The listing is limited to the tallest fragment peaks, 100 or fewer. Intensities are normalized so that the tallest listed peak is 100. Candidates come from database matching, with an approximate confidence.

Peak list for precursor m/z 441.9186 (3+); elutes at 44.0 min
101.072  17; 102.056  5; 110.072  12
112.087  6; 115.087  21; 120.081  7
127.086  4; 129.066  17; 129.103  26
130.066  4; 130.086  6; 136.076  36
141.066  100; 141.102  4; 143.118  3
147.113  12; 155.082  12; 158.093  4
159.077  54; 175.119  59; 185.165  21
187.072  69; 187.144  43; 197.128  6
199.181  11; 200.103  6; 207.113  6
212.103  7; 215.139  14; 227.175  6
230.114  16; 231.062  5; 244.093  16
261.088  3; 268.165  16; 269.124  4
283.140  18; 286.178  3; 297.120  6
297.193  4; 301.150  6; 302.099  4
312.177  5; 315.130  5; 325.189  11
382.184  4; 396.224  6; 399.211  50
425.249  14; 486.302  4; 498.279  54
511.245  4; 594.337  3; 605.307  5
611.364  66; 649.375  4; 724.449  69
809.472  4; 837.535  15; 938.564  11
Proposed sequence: ADAGATILLVSHR
Assignment confidence: 99%
PTMs: none
Elemental formula: C57H98N18O18
Monoisotopic mass: 1322.7306 Da
Precursor error: +2.5 ppm
Bonds covered: 9 of 12
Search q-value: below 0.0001
Precursor neutral mass: 1322.734 Da
Order taken from the database: A1-D2, A3-G4, A5-T6
Marked peaks: 175.119 y1, 312.177 y2, 399.211 y3, 498.279 y4, 611.364 y5, 724.449 y6, 837.535 y7, 187.072 b2, 315.130 b4, 158.093 y1-NH3, 382.184 y3-NH3, 594.337 y5-NH3, 297.120 b4-H2O, 159.077 a2, 230.114 a3, 101.072 int(AG-CO), 129.066 int(AG), 187.144 int(TI-CO), 197.128 int(TI-H2O), 199.181 int(IL-CO), 200.103 int(AGA), 215.139 int(TI), 227.175 int(IL), 244.093 int(DAG), 268.165 int(ATI-H2O), 286.178 int(ATI), 301.150 int(AGAT), 110.072 H immonium, 112.087 R-NH3 immonium

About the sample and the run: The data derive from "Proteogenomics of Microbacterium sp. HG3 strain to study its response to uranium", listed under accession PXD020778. The sample was obtained from Microbacterium sp. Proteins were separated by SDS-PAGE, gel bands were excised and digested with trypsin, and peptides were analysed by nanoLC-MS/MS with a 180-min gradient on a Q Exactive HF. Sample conditions: strain: HG3. The sample was digested using trypsin. Source instrument: Q Exactive HF.